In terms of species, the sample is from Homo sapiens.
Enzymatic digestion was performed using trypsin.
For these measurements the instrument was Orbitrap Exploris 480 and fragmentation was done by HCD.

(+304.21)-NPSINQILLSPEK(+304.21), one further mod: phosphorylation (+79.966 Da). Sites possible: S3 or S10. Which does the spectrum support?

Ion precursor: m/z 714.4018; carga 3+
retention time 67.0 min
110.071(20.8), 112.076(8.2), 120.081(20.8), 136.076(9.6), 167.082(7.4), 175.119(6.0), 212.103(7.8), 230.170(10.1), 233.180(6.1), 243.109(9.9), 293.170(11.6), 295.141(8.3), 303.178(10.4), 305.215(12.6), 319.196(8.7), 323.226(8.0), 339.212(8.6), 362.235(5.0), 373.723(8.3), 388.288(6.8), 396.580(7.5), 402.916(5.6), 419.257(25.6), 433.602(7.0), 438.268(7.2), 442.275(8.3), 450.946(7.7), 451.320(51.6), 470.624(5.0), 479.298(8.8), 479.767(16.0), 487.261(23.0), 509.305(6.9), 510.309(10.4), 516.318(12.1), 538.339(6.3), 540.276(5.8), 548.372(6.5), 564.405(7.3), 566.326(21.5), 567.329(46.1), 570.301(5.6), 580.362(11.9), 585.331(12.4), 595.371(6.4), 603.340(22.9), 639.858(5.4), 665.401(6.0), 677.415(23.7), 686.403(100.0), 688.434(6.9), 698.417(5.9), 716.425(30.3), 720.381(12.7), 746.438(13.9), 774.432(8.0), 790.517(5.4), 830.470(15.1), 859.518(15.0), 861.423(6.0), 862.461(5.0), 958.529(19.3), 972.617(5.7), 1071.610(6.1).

With the modification at S10, the peptide reads (+304.21)-NPSINQILLS(+79.97)PEK(+304.21). ion(s): b(3) at 603.340, b(4) at 716.425 and b(6) at 958.529 | fits: S10 | does not fit: S3.

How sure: very strong
Fragment annotation: 451.320 -> y(1); 716.425 -> b(4); 419.257 -> b(1); 677.415 -> y(3); 603.340 -> b(3); 958.529 -> b(6); 830.470 -> b(5); 859.518 -> y(5)-H3PO4; 746.438 -> y(4)-H3PO4; 305.215 -> whole tag; 585.331 -> b(3)-H2O; 580.362 -> y(2); 339.212 -> y(3)++; 373.723 -> y(4)-H3PO4++; 688.434 -> a(4); 1071.610 -> b(7); 698.417 -> b(4)-H2O; 540.276 -> int. PSINQ